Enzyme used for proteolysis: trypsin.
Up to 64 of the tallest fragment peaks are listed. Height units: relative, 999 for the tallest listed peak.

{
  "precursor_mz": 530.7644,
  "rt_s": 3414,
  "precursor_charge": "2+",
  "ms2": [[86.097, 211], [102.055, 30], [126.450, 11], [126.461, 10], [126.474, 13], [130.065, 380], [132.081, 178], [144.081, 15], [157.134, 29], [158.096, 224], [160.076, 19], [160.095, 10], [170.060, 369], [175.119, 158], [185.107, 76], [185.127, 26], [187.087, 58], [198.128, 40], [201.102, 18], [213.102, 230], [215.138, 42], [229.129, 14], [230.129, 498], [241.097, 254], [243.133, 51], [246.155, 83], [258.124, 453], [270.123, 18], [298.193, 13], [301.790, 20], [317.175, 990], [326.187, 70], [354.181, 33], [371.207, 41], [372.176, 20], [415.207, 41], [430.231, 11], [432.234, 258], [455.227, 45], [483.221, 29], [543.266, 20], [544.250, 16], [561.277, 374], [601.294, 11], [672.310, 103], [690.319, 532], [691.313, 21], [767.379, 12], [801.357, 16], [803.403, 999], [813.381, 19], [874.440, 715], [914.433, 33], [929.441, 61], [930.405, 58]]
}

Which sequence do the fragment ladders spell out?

For precursor m/z 530.7644 and charge 2+: neutral mass 1059.514 Da.

The y ions, taken from the C-terminus, build up from water plus a proton (19.018):
y1 175.119: +156.101 = R
y2 246.155: +71.036 = A
y3 432.234: +186.079 = W
y4 561.277: +129.043 = E
y5 690.319: +129.042 = E
y6 803.403: +113.084 = L/I
y7 874.440: +71.037 = A
The whole peptide (MH+) lies 186.08 above the last y ion, matching W

b ions read from the N-terminal end; the starting point is a proton (1.007):
b2 258.124: +257.117 = tentatively A + W, or E + Q, order unknown
b3 371.207: +113.083 = L/I

The peptide that matches is WALEEWAR, with a calculated mass of 1059.514 Da. The steps do not tell L from I, so the letters chosen there are not shown by the ladders.

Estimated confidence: 99%
Fragment matches:
y6: 803.403
y7: 874.440
y5: 690.319
a2: 230.129
b2: 258.124
y4: 561.277
y3: 432.234
immonium L/I: 86.097
y1: 175.119
y5-H2O: 672.310
y2: 246.155
LE internal: 243.133
LE-CO internal: 215.138
y3-NH3: 415.207
b3: 371.207
immonium E: 102.055
AL-CO internal: 157.134
AL internal: 185.127
y4-H2O: 543.266
LEE internal: 372.176
y4-NH3: 544.250
y2-NH3: 229.129